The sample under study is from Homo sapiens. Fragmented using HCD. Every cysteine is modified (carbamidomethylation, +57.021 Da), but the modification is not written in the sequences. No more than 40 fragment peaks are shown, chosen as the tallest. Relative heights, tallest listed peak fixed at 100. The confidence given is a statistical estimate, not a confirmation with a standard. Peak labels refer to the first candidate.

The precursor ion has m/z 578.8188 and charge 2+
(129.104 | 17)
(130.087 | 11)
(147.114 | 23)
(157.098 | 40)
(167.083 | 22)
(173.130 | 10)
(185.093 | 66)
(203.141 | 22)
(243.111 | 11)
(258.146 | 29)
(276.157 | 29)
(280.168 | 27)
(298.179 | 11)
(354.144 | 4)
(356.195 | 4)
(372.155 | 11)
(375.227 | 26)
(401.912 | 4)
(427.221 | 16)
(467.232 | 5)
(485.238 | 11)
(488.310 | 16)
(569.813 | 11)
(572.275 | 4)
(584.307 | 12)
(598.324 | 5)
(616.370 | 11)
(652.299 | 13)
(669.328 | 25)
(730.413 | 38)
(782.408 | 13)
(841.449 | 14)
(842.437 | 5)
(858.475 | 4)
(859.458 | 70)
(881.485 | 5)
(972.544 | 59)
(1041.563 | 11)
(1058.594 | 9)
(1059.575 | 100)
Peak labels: 147.114 y(1) +K, 276.157 y(2) +E, 375.227 y(3) +V, 488.310 y(4) +I, 616.370 y(5) +Q, 730.413 y(6) +N, 859.458 y(7) +Q(deam), 972.544 y(8) +I, 1059.575 y(9) +S, 185.093 b(2) +PS, 298.179 b(3) +I, 427.221 b(4) +Q(deam), 669.328 b(6) +NQ, 782.408 b(7) +I, 881.485 b(8) +V, 129.104 y(1)-H2O, 130.087 y(1)-NH3, 258.146 y(2)-H2O, 841.449 y(7)-H2O, 842.437 y(7)-NH3, 1041.563 y(9)-H2O, 167.083 b(2)-H2O, 280.168 b(3)-H2O, 652.299 b(6)-NH3, 157.098 a(2), 569.813 parent-H2O++, 243.111 NQ internal, 356.195 NQI internal, 372.155 Q(deam)NQ internal, 485.238 IQ(deam)NQ internal
Top hit: PSIQ(deam)NQIVEK
Match probability: 0.99
Alternatives: none
Modifications: deamidation on Q4
Elemental formula: C50H85N13O18
Error: +8.2 ppm
Bonds covered: 9 of 9
Source protein: Aldehyde dehydrogenase, dimeric NADP-preferring (ALDH3A1, P30838)
Location: 254-263
Species: Homo sapiens
Observed mass: 1155.623 Da
Residues whose order the peaks leave open: none